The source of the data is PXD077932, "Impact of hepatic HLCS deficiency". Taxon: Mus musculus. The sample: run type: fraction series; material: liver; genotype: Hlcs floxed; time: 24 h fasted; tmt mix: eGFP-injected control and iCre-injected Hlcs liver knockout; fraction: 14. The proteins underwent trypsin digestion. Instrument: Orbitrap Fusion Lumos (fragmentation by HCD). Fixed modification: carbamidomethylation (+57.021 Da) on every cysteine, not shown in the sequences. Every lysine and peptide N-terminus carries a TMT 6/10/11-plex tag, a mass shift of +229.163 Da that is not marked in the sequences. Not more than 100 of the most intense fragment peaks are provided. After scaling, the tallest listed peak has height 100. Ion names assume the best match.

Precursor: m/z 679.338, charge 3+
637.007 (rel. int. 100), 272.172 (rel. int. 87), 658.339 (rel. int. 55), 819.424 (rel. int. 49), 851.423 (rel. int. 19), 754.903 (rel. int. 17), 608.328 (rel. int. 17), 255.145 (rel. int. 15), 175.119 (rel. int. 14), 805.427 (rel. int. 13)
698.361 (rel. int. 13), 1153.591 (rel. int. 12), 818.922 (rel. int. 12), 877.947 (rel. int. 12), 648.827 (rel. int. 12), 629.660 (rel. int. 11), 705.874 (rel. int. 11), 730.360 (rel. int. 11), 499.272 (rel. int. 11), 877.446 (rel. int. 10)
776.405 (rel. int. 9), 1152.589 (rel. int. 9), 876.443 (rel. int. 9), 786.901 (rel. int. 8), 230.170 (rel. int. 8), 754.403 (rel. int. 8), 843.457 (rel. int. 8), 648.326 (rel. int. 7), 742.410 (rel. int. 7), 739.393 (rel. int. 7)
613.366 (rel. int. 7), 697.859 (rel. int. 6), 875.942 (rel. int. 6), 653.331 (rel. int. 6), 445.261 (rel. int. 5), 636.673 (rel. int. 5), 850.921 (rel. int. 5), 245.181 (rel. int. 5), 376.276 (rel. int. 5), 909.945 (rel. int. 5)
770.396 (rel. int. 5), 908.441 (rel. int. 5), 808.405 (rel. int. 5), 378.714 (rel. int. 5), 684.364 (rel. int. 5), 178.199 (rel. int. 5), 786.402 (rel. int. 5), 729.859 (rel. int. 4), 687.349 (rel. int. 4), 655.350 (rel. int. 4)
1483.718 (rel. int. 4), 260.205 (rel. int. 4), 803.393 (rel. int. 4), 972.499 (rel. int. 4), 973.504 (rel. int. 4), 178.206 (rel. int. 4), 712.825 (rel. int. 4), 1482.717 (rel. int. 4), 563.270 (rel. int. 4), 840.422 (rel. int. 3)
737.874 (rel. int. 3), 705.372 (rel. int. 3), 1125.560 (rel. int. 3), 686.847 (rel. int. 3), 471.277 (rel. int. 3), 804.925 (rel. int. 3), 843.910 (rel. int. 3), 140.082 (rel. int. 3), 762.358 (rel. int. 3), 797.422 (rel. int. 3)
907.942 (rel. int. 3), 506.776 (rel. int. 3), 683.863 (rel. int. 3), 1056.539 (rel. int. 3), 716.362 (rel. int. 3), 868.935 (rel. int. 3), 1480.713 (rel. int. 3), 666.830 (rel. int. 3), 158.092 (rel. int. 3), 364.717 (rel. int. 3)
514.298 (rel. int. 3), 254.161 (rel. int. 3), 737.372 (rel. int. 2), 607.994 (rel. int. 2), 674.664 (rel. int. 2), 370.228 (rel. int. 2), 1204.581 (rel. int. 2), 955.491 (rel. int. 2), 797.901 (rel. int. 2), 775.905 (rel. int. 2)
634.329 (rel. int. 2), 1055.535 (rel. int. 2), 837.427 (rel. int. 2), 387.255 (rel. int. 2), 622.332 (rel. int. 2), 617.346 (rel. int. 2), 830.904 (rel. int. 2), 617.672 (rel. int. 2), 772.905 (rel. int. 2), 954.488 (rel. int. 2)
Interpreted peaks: y1 (175.119), y2 (272.172), y4 (514.298), y5 (613.366), y6 (742.410), y7 (843.457), y8 (972.499), y11++ (686.847), y12++ (737.372), b3 (563.270), y1-NH3 (158.092), y2-H2O (254.161), y2-NH3 (255.145), y8-H2O (954.488), y9-CH4SO (1055.535), y10-CH4SO (1152.589), y12-CH4SO++ (705.372), b2-CH4SO (370.228), b3-CH4SO (499.272), b5-NH3 (803.393), intact tag (230.170), y11++ iso1 (687.349), y12++ iso1 (737.874), y8-H2O iso1 (955.491), y8 iso1 (973.504), y9-CH4SO iso1 (1056.539), y10-CH4SO iso1 (1153.591)
Match: GM[+15.9949]ETRPM[+15.9949]ETEVLEPR - very high, 99%
Chemical formula: C81[13C]4H143N22[15N]O30S2
Theoretical neutral mass: 2034.9917 Da
Intensity explained: 28%
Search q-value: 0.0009
Source protein: Cleavage stimulation factor subunit 2 tau variant (Cstf2t, Q8C7E9)
Taxon: Mus musculus